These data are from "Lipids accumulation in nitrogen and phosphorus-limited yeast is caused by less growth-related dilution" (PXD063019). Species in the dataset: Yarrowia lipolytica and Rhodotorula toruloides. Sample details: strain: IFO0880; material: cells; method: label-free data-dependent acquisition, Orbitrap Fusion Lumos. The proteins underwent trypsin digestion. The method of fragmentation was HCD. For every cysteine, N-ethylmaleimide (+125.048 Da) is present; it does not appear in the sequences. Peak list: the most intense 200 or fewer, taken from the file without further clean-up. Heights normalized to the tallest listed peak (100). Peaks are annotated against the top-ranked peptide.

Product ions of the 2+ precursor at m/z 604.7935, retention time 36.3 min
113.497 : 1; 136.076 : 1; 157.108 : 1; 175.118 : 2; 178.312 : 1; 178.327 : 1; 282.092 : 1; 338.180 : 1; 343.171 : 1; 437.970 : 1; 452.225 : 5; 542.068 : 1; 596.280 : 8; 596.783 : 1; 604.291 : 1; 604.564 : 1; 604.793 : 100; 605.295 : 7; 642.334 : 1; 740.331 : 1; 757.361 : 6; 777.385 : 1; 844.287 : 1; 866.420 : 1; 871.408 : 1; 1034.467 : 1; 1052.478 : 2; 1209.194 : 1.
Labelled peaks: 175.12 y1; 338.18 y2; 452.23 y3; 866.42 y6; 1052.48 y8; 343.17 b3; 642.33 b5; 757.36 b6; 871.41 b7; 1034.47 b8; 157.11 y1-18; 740.33 b6-17; 596.28 parent-17^2; 604.79 parent^2; 136.08 immonium Y; 596.78 parent-17^2 M+1; 605.30 parent^2 M+1
Top candidate: RGEWIDNYR
Reliability: firm, 99%
Modifications: none; Molecular formula: C53H77N17O16; Monoisotopic mass: 1207.5734 Da; Error: -0.8 ppm; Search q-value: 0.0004; Neutral mass: 1207.572 Da; Order not fixed by the main ion series: G2-E3, W4-I5